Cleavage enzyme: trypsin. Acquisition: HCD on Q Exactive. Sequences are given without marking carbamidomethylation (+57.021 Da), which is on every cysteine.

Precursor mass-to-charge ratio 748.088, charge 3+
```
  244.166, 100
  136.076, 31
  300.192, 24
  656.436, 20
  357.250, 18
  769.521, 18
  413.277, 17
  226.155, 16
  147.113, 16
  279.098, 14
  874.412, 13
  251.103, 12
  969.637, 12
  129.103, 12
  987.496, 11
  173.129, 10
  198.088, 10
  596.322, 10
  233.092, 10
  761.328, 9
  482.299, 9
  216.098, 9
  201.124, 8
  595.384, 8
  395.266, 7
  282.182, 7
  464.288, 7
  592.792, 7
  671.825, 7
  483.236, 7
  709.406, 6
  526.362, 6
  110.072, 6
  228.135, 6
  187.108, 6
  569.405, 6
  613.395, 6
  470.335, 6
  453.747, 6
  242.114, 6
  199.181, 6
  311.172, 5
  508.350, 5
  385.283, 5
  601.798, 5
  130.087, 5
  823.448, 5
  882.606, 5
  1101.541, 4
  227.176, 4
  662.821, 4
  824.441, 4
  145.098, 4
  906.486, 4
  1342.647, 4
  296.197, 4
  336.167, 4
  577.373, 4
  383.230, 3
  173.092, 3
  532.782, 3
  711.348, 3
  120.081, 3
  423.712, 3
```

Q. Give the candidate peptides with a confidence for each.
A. YDPTHFILNTASLLSVLIPK - confident

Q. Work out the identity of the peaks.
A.
110.072	imm(H)
120.081	imm(F)
129.103	y1-H2O+
130.087	y1-NH3+
136.076	imm(Y)
145.098	internal TA-CO
147.113	y1+
173.092	internal TA
173.129	internal SL-CO
187.108	internal SV
198.088	internal NT-H2O
199.181	internal IL-CO
201.124	internal SL
216.098	internal NT
226.155	y2-H2O+
227.176	internal IL
228.135	internal LN
244.166	y2+
251.103	a2+
279.098	b2+
282.182	internal LSV-H2O
300.192	internal LSV
336.167	internal PTH
357.250	y3+
413.277	internal LLSV
470.335	y4+
483.236	internal PTHF
569.405	y5+
592.792	b10-H2O++
596.322	internal PTHFI
601.798	b10++
656.436	y6+
671.825	b12-H2O++
709.406	internal PTHFIL
761.328	b6+
769.521	y7+
874.412	b7+
882.606	y8+
969.637	y9+
987.496	b8+
1101.541	b9+
1342.647	b12-H2O+

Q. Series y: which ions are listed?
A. y1, y2, y3, y4, y5, y6, y7, y8 and y9.

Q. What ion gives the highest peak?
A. Ion y2+ is the peak at m/z 244.166: the last 2 residues (PK), charge 1+.

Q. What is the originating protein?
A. ORM1-like protein 1 (ORMDL1, Q9P0S3), residues 119 to 138.